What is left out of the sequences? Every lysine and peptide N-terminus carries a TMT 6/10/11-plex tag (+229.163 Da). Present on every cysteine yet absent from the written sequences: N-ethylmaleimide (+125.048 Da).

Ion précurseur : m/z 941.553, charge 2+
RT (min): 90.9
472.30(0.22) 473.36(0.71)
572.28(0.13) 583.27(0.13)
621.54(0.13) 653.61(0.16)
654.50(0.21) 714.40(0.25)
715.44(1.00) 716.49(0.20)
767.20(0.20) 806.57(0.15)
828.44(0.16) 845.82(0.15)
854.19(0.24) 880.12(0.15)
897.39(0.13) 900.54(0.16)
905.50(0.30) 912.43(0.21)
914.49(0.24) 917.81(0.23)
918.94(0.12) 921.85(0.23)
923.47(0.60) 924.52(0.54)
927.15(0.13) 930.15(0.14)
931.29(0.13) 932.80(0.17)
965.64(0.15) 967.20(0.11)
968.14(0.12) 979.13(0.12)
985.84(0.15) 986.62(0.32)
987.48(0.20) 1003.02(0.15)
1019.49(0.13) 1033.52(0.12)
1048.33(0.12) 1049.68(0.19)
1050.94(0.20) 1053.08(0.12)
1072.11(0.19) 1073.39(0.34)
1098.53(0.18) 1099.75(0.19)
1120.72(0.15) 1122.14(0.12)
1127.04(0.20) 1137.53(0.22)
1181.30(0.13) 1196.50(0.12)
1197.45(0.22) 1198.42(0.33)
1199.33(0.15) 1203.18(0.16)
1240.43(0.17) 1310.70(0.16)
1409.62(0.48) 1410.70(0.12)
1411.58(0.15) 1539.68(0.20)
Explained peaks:
473.36 y2 +PK
572.28 y3 +V
1411.58 y10
986.62 b6
1197.45 b8 +PN
1310.70 b9 +I
1409.62 b10 +V
932.80 precursor-H2O 2+
987.48 b6 iso1
1410.70 b10 iso1
Call: QLSSCLPNIVPK [probable, 90%]
Formula: C79[13C]8H146N18[15N]2O23S
Calculated mass: 1881.0800 Da
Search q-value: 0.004
Protein: Stalled ribosome sensor GCN1 (Gcn1, E9PVA8)
Precursor neutral mass: 1881.091 Da
Stretches of unproven order: Q1-L2, S3-L6, P7-N8, P11-K12

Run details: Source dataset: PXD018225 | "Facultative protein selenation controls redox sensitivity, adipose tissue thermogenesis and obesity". This one is from Mus musculus. The protease used was trypsin. Fragmentation: CID; instrument: LTQ Orbitrap Velos. Fragment tolerance: 0.5 m/z.